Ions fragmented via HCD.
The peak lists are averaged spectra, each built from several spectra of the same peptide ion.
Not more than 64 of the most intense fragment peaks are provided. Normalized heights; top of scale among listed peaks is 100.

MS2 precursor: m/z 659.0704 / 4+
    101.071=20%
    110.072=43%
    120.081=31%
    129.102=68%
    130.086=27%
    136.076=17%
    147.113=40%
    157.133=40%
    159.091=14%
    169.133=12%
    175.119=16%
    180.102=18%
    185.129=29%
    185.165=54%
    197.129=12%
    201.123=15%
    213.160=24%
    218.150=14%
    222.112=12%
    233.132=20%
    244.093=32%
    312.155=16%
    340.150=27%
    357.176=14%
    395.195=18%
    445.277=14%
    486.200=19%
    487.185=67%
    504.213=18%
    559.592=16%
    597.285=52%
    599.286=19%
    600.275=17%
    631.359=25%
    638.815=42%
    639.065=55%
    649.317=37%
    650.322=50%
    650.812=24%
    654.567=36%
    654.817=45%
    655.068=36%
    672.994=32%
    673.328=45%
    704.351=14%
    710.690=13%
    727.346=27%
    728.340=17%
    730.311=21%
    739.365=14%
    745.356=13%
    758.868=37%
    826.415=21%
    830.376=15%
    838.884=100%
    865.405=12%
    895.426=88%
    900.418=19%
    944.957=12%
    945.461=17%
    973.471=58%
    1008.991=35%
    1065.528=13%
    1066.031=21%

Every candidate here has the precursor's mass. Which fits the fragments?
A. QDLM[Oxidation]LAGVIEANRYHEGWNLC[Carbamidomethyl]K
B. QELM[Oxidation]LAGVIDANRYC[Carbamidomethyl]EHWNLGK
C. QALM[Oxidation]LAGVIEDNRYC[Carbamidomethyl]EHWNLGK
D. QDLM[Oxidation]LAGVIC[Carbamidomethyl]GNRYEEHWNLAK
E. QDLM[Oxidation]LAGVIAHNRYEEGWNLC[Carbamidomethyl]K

The answer is D. Count of matched b and y ions: 16 for A, 3 for B, 3 for C, 20 for D and 16 for E.

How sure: 99%
Assignments: 147.113 y1, 218.150 y2, 445.277 y4, 631.359 y5, 758.868 y12^2, 838.884 y13^2, 559.592 y13^3, 895.426 y14^2, 597.285 y14^3, 944.957 y15^2, 973.471 y16^2, 649.317 y16^3, 1008.991 y17^2, 672.994 y17^3, 1065.528 y18^2, 710.690 y18^3, 244.093 b2, 357.176 b3, 504.213 b4, 745.356 b7, 129.102 y1-18, 130.086 y1-17, 201.123 y2-17, 830.376 y13-17^2, 340.150 b3-17, 486.200 b4-18, 487.185 b4-17, 599.286 b5-18, 600.275 b5-17, 727.346 b7-18, 826.415 b8-18, 101.071 a1, 654.567 parent-18^4, 654.817 parent-17^4, 157.133 int(LA-28), 185.129 int(LA), 185.165 int(VI-28), 213.160 int(VI), 110.072 imm H, 136.076 imm Y, 159.091 imm W, 655.068 parent-17^4 iso1, 673.328 y17^3 iso1, 728.340 b7-18 iso1, 945.461 y15^2 iso1, 1066.031 y18^2 iso1